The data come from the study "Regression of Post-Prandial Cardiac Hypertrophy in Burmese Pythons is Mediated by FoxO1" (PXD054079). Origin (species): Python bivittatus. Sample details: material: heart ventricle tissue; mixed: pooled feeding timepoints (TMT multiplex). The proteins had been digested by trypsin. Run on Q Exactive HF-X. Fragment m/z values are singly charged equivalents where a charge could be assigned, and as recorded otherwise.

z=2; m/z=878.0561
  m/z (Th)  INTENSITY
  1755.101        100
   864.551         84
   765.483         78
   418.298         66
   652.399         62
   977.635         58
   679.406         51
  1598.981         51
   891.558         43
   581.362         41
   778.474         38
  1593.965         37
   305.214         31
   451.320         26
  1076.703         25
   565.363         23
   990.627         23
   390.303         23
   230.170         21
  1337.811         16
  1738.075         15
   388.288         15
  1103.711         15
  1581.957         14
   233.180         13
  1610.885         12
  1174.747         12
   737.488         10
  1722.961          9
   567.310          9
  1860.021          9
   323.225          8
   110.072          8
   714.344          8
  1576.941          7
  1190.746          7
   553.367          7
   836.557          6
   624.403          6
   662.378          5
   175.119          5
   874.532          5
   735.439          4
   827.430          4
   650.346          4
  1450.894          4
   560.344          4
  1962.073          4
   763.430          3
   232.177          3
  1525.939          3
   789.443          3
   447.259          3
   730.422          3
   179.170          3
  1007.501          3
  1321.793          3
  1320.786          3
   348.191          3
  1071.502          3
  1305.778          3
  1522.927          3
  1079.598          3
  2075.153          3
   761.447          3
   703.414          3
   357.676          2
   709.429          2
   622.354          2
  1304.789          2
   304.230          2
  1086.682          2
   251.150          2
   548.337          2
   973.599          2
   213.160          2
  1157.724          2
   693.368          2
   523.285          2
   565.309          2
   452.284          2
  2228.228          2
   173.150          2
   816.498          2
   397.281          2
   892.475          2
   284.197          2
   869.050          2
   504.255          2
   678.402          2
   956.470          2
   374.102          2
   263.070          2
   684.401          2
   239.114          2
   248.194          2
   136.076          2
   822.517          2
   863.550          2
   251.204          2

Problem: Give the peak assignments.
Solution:
| m/z | ion |
|---|---|
| 136.076 | Imm-Y |
| 213.160 | LV internal |
| 284.197 | ALV internal |
| 305.214 | intact tag |
| 348.191 | YAL internal |
| 390.303 | a_1+ |
| 397.281 | ALVL internal |
| 418.298 | b_1+ |
| 447.259 | YALV internal |
| 451.320 | y_1+ |
| 548.337 | y_2-NH3+ |
| 553.367 | a_2+ |
| 565.363 | y_2+ |
| 581.362 | b_2+ |
| 624.403 | a_3+ |
| 652.399 | b_3+ |
| 662.378 | y_3-NH3+ |
| 679.406 | y_3+ |
| 737.488 | a_4+ |
| 761.447 | y_4-NH3+ |
| 765.483 | b_4+ |
| 778.474 | y_4+ |
| 836.557 | a_5+ |
| 864.551 | b_5+ |
| 869.050 | precursor-H2O++ |
| 874.532 | y_5-NH3+ |
| 891.558 | y_5+ |
| 973.599 | y_6-NH3+ |
| 977.635 | b_6+ |
| 990.627 | y_6+ |
| 1076.703 | b_7+ |
| 1086.682 | y_7-NH3+ |
| 1103.711 | y_7+ |
| 1157.724 | y_8-NH3+ |
| 1174.747 | y_8+ |
| 1190.746 | b_8+ |
| 1304.789 | b_9+ |
| 1320.786 | y_9-NH3+ |
| 1321.793 | y_9-NH3+ isotope |
| 1337.811 | y_9+ |
| 1755.101 | precursor+ |

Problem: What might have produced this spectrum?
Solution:
#1 [TMTpro]-LYALVLVNNK[TMTpro] (99%)

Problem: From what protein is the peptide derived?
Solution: Biglycan (BGN, A0A9F2NV02), residues 116 to 125.

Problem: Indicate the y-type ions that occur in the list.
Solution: y1, y2, y3, y4, y5, y6, y7, y8 and y9.

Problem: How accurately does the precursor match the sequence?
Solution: Error +1.4 ppm vs. calculated m/z 878.0548.

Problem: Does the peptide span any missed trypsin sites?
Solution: No site was missed.